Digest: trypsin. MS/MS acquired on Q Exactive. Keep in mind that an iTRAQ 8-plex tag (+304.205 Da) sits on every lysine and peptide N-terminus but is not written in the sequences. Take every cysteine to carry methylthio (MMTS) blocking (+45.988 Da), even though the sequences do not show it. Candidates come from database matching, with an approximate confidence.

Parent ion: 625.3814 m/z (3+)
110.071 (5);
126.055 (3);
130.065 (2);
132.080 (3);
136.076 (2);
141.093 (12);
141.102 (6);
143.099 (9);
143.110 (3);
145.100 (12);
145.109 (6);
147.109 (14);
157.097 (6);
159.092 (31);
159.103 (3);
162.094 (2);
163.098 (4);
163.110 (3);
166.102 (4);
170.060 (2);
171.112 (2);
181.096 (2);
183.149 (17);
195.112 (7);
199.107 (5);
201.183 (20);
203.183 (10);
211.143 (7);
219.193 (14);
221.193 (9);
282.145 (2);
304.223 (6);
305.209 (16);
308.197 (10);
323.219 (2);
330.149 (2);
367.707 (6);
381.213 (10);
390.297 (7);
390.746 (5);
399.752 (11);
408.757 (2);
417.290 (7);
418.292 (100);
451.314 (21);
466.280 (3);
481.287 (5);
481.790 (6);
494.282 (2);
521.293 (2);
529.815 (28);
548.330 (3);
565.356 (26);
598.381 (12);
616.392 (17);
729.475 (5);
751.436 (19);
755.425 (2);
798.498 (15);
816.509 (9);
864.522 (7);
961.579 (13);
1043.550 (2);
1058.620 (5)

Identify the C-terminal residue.
K = lysine.

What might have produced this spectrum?
LPTISPPLWNK - 99%

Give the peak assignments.
451.314 = y1, 565.356 = y2, 751.436 = y3, 864.522 = y4, 961.579 = y5, 481.287 = y5 2+, 1058.620 = y6, 529.815 = y6 2+, 418.292 = b1, 616.392 = b3, 729.475 = b4, 816.509 = b5, 548.330 = y2-NH3, 367.707 = y3-NH3 2+, 598.381 = b3-H2O, 798.498 = b5-H2O, 390.297 = a1, 171.112 = int PT-CO, 181.096 = int PT-H2O, 183.149 = int PL-CO, 195.112 = int PP, 199.107 = int PT, 211.143 = int PL, 282.145 = int SPP, 308.197 = int PPL, 159.092 = imm(W), 305.209 = cleaved tag

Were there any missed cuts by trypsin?
No site was missed.

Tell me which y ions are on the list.
y1, y2, y3, y4, y5 and y6.